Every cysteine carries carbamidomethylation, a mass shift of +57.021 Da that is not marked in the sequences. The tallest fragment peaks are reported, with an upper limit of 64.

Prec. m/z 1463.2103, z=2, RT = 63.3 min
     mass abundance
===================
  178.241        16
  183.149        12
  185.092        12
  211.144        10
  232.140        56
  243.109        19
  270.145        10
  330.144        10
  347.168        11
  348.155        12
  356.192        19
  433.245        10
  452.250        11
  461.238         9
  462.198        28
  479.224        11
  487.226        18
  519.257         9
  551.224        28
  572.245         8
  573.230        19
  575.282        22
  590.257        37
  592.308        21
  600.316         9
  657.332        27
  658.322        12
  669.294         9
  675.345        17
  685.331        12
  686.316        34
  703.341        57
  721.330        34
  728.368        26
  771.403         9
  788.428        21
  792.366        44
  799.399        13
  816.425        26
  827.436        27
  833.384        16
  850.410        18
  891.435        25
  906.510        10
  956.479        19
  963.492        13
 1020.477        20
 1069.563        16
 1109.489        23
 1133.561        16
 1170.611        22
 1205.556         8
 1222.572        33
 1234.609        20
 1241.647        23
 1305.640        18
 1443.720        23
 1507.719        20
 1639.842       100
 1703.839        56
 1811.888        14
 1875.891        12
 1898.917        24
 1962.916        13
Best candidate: IPSYNQLFSGDPVW[Oxidation]ATLEVAGLGM[Oxidation]DGR
Estimated confidence: 75%
Peak labels:
m/z 183.15: a2
m/z 185.09: int PS
m/z 211.14: b2
m/z 232.14: y2
m/z 243.11: int NQ
m/z 330.14: y3-NH3
m/z 347.17: y3
m/z 348.16: int PSY
m/z 356.19: int NQL
m/z 433.25: a4
m/z 461.24: b4
m/z 462.20: int PSYN
m/z 487.23: y5-CH4SO
m/z 519.26: int YNQL
m/z 551.22: y5
m/z 575.28: b5
m/z 590.26: int PSYNQ
m/z 657.33: y7-CH4SO
m/z 675.35: a6
m/z 685.33: b6-H2O
m/z 686.32: b6-NH3
m/z 703.34: b6
m/z 721.33: y7
m/z 728.37: y8-CH4SO
m/z 788.43: a7
m/z 792.37: y8
m/z 799.40: b7-NH3
m/z 816.43: b7
m/z 827.44: y9-CH4SO
m/z 891.44: y9
m/z 956.48: y10-CH4SO
m/z 963.49: b8
m/z 1020.48: y10
m/z 1069.56: y11-CH4SO
m/z 1133.56: y11
m/z 1170.61: y12-CH4SO
m/z 1205.56: b11-NH3
m/z 1222.57: b11
m/z 1234.61: y12
m/z 1241.65: y13-CH4SO
m/z 1305.64: y13
m/z 1443.72: y14-CH4SO
m/z 1507.72: y14
m/z 1639.84: y16-CH4SO
m/z 1703.84: y16
m/z 1811.89: y18-CH4SO
m/z 1875.89: y18
m/z 1898.92: y19-CH4SO
m/z 1962.92: y19

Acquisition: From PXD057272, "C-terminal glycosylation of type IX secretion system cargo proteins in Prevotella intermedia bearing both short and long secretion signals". The sample originates from Prevotella intermedia ATCC 25611 = DSM 20706. Anaerobic culture 24 h; membrane, vesicle and culture fluid fractions; partial TFMS deglycosylation; SDS-PAGE into 12 gel segments, in-gel trypsin digestion; nanoLC-MS/MS on Orbitrap Fusion Lumos with FAIMS (-25/-45 V), HCD and targeted CID. Conditions of this sample: strain: ATCC 25611; medium: brain-heart infusion and tryptic soy broth with hemin, vitamin K and cysteine; time: 24 h growth. Enzymatic digestion was performed using trypsin. MS used: Orbitrap Fusion Lumos.